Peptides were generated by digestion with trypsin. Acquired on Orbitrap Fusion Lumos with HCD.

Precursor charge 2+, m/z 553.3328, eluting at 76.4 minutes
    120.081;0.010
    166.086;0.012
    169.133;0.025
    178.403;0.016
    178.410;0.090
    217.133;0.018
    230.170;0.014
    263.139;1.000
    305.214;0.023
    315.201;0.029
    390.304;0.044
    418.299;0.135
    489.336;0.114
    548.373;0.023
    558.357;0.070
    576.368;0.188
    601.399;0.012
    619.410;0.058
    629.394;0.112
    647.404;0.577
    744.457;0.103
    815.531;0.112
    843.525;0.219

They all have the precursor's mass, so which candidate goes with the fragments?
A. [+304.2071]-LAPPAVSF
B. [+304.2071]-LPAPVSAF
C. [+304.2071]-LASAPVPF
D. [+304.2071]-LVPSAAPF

C, sequence [+304.2071]-LASAPVPF. The b and y ions that match come to 3 for A, 2 for B, 8 for C and 4 for D.

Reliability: 99%
Identified fragments: 166.086 = y1; 263.139 = y2; 418.299 = b1; 489.336 = b2; 576.368 = b3; 647.404 = b4; 744.457 = b5; 843.525 = b6; 558.357 = b3-H2O; 629.394 = b4-H2O; 390.304 = a1; 548.373 = a3; 619.410 = a4; 815.531 = a6; 120.081 = imm(F); 305.214 = intact tag